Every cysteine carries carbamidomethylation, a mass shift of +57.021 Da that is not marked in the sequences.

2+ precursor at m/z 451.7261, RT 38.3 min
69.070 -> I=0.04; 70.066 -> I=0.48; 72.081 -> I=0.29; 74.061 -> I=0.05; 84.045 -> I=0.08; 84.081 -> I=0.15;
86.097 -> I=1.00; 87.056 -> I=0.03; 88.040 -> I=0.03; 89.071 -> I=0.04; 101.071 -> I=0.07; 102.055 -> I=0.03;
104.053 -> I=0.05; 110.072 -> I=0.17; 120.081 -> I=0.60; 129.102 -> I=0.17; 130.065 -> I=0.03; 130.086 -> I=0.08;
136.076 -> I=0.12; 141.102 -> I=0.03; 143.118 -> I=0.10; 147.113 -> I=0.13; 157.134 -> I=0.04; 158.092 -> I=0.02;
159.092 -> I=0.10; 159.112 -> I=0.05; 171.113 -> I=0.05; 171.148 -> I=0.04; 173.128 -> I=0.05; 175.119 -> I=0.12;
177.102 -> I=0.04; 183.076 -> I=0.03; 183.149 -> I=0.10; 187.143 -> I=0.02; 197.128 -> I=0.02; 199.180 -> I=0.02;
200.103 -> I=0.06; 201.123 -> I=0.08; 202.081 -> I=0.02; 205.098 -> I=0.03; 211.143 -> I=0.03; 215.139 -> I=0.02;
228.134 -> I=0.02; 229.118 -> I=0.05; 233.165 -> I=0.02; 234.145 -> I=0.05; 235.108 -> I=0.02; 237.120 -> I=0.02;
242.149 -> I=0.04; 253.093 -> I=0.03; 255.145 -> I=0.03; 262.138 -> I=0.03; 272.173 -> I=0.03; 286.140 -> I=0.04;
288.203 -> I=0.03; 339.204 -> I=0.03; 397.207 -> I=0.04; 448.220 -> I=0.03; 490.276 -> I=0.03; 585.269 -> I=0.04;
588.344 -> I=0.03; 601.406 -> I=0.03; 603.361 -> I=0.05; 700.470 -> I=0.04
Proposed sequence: FGLGMYSK
Confidence: high
Runners-up: nothing close
Calculated monoisotopic mass: 901.4368 Da
Matched intensity: 49%
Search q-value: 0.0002
Neutral mass: 901.438 Da
Residues the ladder does not order: F1-G2, G4-M5
What each peak is: K-NH3 immonium (84.081), L/I immonium (86.097), M immonium (104.053), F immonium (120.081), y1-H2O (129.102), y1-NH3 (130.086), Y immonium (136.076), int(GL-CO) (143.118), y1 (147.113), int(GL) (171.113), a2 (177.102), b2 (205.098), int(GLG) (228.134), y2 (234.145), y3 (397.207), y5 (585.269)

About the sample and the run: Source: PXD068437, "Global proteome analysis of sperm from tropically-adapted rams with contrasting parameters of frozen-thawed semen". Source species: Ovis aries. Recorded for this sample: strain: hair sheep. Enzyme used for proteolysis: trypsin. The mass spectrometer was Q Exactive Plus.